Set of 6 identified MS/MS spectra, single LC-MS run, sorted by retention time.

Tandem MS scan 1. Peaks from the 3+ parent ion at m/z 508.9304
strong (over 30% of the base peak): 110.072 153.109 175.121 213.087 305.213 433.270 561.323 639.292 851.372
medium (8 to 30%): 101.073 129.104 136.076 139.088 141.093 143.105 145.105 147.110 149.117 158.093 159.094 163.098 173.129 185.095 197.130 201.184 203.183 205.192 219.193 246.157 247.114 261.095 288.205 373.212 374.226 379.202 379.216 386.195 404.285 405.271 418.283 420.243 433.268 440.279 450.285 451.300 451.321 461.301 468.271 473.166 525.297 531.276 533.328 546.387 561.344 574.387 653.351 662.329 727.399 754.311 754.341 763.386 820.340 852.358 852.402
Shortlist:
#1 [iTRAQ8plex]-QQLPDMEFGR 0.99
PTMs: an iTRAQ 8-plex tag on the N-terminus
Molecular formula: C59[13C]7H105N18[15N]O20S
Precursor error: -1.0 ppm
Fragment assignments:
* 175.121 = y1 +R
* 379.216 = y3 +FG
* 639.292 = y5 +ME
* 754.311 = y6 +D
* 851.372 = y7 +P
* 433.270 = b1 +[iTRAQ8plex]-Q
* 561.323 = b2 +Q
* 158.093 = y1-NH3
* 405.271 = a1
* 533.328 = a2
* 473.166 = internal PDME
* 305.213 = whole tag

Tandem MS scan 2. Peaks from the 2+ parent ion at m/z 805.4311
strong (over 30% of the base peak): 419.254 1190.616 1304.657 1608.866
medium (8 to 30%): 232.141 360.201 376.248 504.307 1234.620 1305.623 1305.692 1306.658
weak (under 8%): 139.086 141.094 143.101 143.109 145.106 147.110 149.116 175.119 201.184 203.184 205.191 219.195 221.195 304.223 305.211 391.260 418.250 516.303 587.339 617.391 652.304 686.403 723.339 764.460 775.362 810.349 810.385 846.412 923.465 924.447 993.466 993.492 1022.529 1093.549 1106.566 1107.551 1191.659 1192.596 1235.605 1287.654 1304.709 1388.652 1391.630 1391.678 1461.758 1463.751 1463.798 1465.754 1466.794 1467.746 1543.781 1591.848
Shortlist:
#1 [iTRAQ8plex]-AQIFANSVDNAR 0.90
PTMs: an iTRAQ 8-plex tag on the N-terminus
Molecular formula: C62[13C]7H112N21[15N]O22
Precursor error: -3.1 ppm
Fragment assignments:
* 175.119 = y1 +R
* 360.201 = y3 +NA
* 775.362 = y7
* 846.412 = y8 +A
* 993.466 = y9 +F
* 1106.566 = y10 +I
* 1234.620 = y11 +Q
* 376.248 = b1 +[iTRAQ8plex]-A
* 504.307 = b2 +Q
* 617.391 = b3 +I
* 764.460 = b4 +F
* 305.211 = whole tag

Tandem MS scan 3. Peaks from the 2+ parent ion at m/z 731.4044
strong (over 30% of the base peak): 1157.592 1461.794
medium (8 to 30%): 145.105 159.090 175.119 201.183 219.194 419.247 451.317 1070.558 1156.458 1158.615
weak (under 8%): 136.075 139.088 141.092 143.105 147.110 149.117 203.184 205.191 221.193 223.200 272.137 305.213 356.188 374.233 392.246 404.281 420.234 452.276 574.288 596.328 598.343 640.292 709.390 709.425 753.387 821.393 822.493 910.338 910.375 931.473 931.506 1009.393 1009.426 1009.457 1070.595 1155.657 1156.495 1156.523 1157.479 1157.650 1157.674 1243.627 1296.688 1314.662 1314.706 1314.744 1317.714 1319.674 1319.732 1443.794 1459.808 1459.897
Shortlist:
#1 [iTRAQ8plex]-SGFLLSTYNR 0.90
PTMs: an iTRAQ 8-plex tag on the N-terminus
Molecular formula: C59[13C]7H104N17[15N]O19
Precursor error: +0.8 ppm
Fragment assignments:
* 175.119 = y1 +R
* 640.292 = y5
* 753.387 = y6 +L
* 1070.558 = y9 +GFL
* 392.246 = b1 +[iTRAQ8plex]-S
* 596.328 = b3 +GF
* 709.425 = b4 +L
* 822.493 = b5 +L
* 272.137 = y2-NH3
* 1155.657 = b8-H2O
* 1461.794 = precursor
* 136.075 = Imm-Y
* 305.213 = whole tag

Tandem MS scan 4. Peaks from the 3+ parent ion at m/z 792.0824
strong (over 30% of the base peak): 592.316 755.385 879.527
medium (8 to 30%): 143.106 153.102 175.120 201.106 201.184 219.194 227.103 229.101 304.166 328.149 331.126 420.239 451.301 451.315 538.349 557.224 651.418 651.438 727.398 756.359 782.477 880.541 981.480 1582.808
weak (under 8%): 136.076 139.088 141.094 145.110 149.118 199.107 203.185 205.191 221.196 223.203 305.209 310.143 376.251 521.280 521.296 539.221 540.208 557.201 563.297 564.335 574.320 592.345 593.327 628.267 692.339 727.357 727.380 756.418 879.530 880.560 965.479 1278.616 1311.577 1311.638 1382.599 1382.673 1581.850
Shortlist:
#1 [iTRAQ8plex]-DTAYPETNDAIPMISK[iTRAQ8plex] 0.99
PTMs: an iTRAQ 8-plex tag on the N-terminus and an iTRAQ 8-plex tag on K16
Molecular formula: C90[13C]14H168N24[15N]2O34S
Precursor error: -3.9 ppm
Fragment assignments:
* 451.315 = y1 +K[iTRAQ8plex]
* 538.349 = y2 +S
* 651.438 = y3 +I
* 782.477 = y4 +M
* 879.527 = y5 +P
* 420.239 = b1 +[iTRAQ8plex]-D
* 521.280 = b2 +T
* 592.316 = b3 +A
* 755.385 = b4 +Y
* 981.480 = b6 +PE
* 1311.577 = b9 +TND
* 574.320 = b3-H2O
* 564.335 = a3
* 199.107 = internal PE-CO
* 201.106 = internal PM-CO
* 227.103 = internal PE
* 229.101 = internal PM
* 328.149 = internal PET
* 331.126 = internal TND
* 136.076 = Imm-Y

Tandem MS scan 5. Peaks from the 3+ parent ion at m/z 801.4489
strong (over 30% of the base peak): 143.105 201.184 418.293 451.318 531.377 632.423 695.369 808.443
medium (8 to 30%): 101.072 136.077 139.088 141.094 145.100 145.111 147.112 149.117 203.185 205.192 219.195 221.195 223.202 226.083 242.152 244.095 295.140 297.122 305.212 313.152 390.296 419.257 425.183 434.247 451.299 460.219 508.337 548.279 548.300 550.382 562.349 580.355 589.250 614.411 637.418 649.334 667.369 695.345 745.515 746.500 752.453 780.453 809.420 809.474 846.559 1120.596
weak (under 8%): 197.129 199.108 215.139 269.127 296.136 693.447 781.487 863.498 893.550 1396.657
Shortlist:
#1 [iTRAQ8plex]-NEFIPTNFEILSLEK[iTRAQ8plex] 0.99
PTMs: an iTRAQ 8-plex tag on the N-terminus and an iTRAQ 8-plex tag on K15
Molecular formula: C97[13C]14H176N24[15N]2O32
Precursor error: -4.4 ppm
Fragment assignments:
* 451.318 = y1 +K[iTRAQ8plex]
* 580.355 = y2 +E
* 693.447 = y3 +L
* 893.550 = y5 +LS
* 419.257 = b1 +[iTRAQ8plex]-N
* 548.300 = b2 +E
* 695.369 = b3 +F
* 808.443 = b4 +I
* 1120.596 = b7 +PTN
* 562.349 = y2-H2O
* 667.369 = a3
* 780.453 = a4
* 295.140 = internal PTN-H2O
* 313.152 = internal PTN
* 460.219 = internal PTNF
* 305.212 = whole tag

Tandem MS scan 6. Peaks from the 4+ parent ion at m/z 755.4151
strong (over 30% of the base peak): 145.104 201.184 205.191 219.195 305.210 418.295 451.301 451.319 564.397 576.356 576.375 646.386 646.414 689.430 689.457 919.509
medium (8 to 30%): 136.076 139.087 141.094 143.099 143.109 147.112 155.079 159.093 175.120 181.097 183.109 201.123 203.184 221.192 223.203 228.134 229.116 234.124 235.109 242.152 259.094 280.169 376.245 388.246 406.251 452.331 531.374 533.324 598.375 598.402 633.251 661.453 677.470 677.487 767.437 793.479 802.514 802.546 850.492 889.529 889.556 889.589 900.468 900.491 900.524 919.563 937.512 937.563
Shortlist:
#1 [iTRAQ8plex]-TIGLLSPGFSEDSETEINFLLK[iTRAQ8plex] 0.90
PTMs: an iTRAQ 8-plex tag on the N-terminus and an iTRAQ 8-plex tag on K22
Molecular formula: C123[13C]14H220N30[15N]2O43
Precursor error: -3.6 ppm
Fragment assignments:
* 451.319 = y1 +K[iTRAQ8plex]
* 564.397 = y2 +L
* 677.487 = y3 +L
* 576.375 = b3 +[iTRAQ8plex]-TIG
* 689.457 = b4 +L
* 802.546 = b5 +L
* 889.556 = b6 +S
* 661.453 = a4

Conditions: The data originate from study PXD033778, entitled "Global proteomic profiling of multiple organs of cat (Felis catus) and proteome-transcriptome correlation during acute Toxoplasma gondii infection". This one is from Felis catus. Sample details: time: 7 days post-infection. Proteins were digested with trypsin. Recorded on TripleTOF 5600.